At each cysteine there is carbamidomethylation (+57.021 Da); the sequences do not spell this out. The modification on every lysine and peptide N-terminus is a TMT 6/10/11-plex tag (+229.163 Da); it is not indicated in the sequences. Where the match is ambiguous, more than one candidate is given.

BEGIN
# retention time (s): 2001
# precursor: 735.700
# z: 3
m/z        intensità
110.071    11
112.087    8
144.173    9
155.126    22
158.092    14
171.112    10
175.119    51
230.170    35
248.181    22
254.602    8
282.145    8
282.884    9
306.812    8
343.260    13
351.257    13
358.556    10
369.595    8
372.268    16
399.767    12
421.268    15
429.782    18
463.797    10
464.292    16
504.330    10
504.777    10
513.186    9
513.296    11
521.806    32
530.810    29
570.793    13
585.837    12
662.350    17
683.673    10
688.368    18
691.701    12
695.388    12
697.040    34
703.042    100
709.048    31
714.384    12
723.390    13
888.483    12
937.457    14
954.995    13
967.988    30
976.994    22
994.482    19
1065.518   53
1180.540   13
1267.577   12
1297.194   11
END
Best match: KRDS[Phospho]DAGSSTPTTSTR
ID confidence: confident, 99%
Other contenders: -
Formula: C80[13C]8H152N25[15N]2O36P; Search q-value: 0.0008; Protein: SWI/SNF-related matrix-associated actin-dependent regulator of chromatin subfamily A member 4 (SMARCA4, P51532); Protein positions: 1414-1429; Protein's organism: Homo sapiens; Observed mass: 2204.078 Da
Explained peaks:
ion	m/z
immonium R-NH3	112.087
y1-NH3	158.092
y1	175.119
whole tag	230.170
b2++	372.268
b3-NH3++	421.268
b3++	429.782
b4-H3PO4++	464.292
b5-H3PO4++	521.806
b5++	570.793
b7-H3PO4++	585.837
y6	662.350
prec-H3PO4+++	703.042
b10-H3PO4++	723.390
y9	937.457
y10	994.482
y11	1065.518
y12	1180.540

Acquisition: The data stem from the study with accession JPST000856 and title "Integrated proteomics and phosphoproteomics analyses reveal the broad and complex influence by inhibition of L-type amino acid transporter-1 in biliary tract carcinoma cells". The origin of the sample is Homo sapiens. Conditions of this sample: strain: HuCCT1; material: biliary tract cancer cells; extract: IMAC phosphopeptide enrichment. Cleaved with trypsin. MS instrument: Q Exactive.